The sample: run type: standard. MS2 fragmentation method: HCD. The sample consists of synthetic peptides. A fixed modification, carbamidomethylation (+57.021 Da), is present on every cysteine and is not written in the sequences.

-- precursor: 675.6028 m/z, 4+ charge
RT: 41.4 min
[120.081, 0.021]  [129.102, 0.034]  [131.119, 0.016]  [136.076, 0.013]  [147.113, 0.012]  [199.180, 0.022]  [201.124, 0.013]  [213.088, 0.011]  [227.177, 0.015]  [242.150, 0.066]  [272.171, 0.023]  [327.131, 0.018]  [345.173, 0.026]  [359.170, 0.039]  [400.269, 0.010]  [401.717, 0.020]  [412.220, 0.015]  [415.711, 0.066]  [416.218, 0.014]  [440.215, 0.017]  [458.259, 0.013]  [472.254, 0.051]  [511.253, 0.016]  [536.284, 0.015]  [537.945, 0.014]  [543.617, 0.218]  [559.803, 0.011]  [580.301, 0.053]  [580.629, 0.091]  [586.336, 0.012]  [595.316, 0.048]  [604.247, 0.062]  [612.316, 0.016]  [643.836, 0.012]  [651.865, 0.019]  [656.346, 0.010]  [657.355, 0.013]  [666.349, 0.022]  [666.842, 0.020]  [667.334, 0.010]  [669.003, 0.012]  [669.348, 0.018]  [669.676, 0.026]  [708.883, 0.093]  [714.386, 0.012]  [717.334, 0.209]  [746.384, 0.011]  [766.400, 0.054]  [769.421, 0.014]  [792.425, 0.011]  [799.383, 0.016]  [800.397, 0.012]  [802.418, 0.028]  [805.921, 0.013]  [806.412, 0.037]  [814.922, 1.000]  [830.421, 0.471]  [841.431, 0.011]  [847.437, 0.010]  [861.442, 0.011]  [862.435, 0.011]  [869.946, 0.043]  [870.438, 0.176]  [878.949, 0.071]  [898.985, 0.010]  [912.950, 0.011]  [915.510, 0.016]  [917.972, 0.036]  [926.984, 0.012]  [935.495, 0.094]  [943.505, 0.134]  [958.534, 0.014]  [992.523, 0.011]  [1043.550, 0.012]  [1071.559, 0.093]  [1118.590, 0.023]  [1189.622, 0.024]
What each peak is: 120.081 (imm(F)), 199.180 (int LL-CO), 213.088 (int PD), 227.177 (int LL), 242.150 (int LQ), 272.171 (y2+), 327.131 (int PDN), 359.170 (b6++), 400.269 (y3+), 415.711 (b7++), 440.215 (int PDNL), 472.254 (b8++), 511.253 (int PDNLA), 536.284 (b9++), 543.617 (y13+++), 559.803 (y8++), 586.336 (y4+), 595.316 (y9++), 604.247 (b5+), 651.865 (y10++), 708.883 (y11++), 717.334 (b6+), 766.400 (y12++), 802.418 (a7+), 805.921 (y13-H2O++), 806.412 (y13-NH3++), 814.922 (y13++), 830.421 (b7+), 869.946 (y14-H2O++), 870.438 (y14-NH3++), 878.949 (y14++), 915.510 (a8+), 926.984 (y15-NH3++), 935.495 (y15++), 943.505 (b8+), 1071.559 (b9+), 1118.590 (y8+), 1189.622 (y9+)
Proposed peptide: TRACDLLLQPDNLACKPFWKPR, probability 99%
Molecular formula: C120H191N35O32S2
Monoisotopic mass: 2698.3836 Da
Precursor mass error: -0.6 ppm
Matched intensity: 83%
Bonds covered: 13 of 21